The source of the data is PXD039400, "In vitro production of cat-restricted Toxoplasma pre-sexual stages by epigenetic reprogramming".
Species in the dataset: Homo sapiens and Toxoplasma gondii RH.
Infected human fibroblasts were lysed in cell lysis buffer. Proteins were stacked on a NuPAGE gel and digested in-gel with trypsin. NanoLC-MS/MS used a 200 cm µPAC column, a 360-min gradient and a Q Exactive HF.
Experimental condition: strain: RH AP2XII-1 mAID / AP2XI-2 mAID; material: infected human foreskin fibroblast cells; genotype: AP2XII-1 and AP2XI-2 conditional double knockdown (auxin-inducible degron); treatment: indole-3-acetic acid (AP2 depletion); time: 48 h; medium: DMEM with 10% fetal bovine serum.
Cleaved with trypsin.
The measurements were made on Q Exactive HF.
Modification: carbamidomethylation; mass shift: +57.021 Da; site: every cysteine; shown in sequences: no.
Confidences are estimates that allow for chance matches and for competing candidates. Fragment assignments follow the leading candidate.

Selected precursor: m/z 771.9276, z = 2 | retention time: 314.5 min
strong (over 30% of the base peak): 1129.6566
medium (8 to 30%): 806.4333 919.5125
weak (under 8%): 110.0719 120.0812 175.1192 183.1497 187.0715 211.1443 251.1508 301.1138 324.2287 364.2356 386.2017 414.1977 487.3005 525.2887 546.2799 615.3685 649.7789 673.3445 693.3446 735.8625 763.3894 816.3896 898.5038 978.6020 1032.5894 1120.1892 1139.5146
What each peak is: 120.0812 imm F, 175.1192 y1, 183.1497 int(LP-CO), 187.0715 b2, 211.1443 int(LP), 301.1138 b3, 324.2287 int(LPL), 386.2017 a4, 414.1977 b4, 546.2799 y4, 693.3446 y5, 806.4333 y6, 919.5125 y7, 1032.5894 y8, 1129.6566 y9
Shortlist: {"GENLPLIIFANWR": "99%"}
Precursor error: +3.4 ppm | Share of listed intensity explained: 77% | Bond coverage: 9 of 12 | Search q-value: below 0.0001 | Neutral mass: 1541.841 Da